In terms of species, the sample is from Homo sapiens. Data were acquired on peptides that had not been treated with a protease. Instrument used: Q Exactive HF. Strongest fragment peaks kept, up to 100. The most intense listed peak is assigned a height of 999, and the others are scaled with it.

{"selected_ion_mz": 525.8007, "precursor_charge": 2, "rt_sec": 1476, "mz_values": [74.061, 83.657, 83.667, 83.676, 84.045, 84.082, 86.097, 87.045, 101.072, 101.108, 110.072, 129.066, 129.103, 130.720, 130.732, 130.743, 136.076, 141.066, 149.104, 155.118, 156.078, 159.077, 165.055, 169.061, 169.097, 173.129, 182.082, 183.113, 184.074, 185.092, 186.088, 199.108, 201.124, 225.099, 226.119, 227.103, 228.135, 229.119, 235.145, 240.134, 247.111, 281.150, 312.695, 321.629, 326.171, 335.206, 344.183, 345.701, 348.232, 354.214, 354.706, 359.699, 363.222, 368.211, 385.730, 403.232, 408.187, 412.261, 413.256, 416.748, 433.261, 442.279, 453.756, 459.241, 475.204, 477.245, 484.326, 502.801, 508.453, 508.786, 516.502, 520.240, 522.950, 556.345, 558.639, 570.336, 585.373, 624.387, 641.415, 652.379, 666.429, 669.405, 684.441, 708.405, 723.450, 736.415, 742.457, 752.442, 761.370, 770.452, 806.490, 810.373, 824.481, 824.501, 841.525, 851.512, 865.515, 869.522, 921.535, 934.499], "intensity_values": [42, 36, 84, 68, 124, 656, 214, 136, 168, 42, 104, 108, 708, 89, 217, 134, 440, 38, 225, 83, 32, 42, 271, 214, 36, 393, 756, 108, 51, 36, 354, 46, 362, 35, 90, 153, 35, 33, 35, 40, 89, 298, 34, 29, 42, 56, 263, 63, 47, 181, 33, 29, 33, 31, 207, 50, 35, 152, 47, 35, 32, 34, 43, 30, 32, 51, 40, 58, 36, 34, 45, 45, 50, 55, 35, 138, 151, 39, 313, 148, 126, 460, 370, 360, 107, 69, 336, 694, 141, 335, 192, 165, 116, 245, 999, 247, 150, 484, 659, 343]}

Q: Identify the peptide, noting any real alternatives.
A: {"GQKKQVTVY": "99%"}

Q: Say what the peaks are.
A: 841.53 [a8] | 182.08 [y1] | 752.44 [b7-H2O] | 84.08 [immonium K-NH3] | 869.52 [b8] | 669.41 [b6] | 136.08 [immonium Y] | 186.09 [b2] | 742.46 [a7] | 770.45 [b7] | 641.42 [a6] | 281.15 [y2] | 851.51 [b8-H2O] | 169.06 [b2-NH3] | 385.73 [b7²⁺] | 101.07 [immonium Q] | 865.52 [y7] | 652.38 [b6-NH3] | 570.34 [b5] | 84.05 [immonium Q-NH3] | 335.21 [b6²⁺] | 74.06 [immonium T] | 101.11 [immonium K] | 484.33 [internal KKQV] | 442.28 [b4] | 433.26 [y7²⁺]